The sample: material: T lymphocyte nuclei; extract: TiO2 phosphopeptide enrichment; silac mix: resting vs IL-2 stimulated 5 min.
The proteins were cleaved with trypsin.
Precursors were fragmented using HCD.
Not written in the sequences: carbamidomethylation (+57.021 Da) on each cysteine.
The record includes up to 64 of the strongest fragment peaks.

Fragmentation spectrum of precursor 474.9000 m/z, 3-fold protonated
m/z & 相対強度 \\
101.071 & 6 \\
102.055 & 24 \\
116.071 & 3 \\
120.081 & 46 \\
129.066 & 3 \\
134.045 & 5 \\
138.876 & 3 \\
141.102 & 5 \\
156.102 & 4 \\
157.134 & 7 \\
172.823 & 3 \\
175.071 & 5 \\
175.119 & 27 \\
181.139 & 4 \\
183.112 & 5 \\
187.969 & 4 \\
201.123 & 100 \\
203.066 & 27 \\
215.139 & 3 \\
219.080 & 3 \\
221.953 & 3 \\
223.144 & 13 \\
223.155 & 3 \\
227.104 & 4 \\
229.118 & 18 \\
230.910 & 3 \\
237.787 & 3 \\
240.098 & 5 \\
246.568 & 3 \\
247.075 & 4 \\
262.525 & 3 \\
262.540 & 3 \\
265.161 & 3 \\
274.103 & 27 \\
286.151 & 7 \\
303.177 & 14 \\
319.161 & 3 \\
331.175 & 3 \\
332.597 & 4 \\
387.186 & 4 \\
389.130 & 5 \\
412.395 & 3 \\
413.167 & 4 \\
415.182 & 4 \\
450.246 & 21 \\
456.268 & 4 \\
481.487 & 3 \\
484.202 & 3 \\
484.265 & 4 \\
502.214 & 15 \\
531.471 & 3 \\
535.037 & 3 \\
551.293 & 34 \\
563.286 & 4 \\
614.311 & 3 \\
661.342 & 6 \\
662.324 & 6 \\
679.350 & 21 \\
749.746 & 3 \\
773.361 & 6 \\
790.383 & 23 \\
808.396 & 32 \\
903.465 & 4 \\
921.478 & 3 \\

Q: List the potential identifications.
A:
1. DLSDAIEQTFQR [high]

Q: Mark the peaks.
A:
ion	m/z
y1	175.119
y2	303.177
y3	450.246
y4	551.293
y5	679.350
y6	808.396
y7	921.478
b2	229.118
b5	502.214
y2-NH3	286.151
y5-H2O	661.342
y5-NH3	662.324
y5-H2O 2+	331.175
y6-H2O	790.383
y7-H2O	903.465
b4-H2O	413.167
b5-H2O	484.202
a2	201.123
int(SD-CO)	175.071
int(SD)	203.066
int(SDA)	274.103
int(LSDA)	387.186
Imm-Q	101.071
Imm-E	102.055
Imm-F	120.081

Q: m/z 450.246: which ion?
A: The peak at m/z 450.246 is the ion y3, which here means the last 3 residues (FQR), charge 1+.

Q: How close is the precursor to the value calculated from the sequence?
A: Calculation gives m/z 474.9002, hence an error of -0.4 ppm.

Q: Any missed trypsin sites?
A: None present.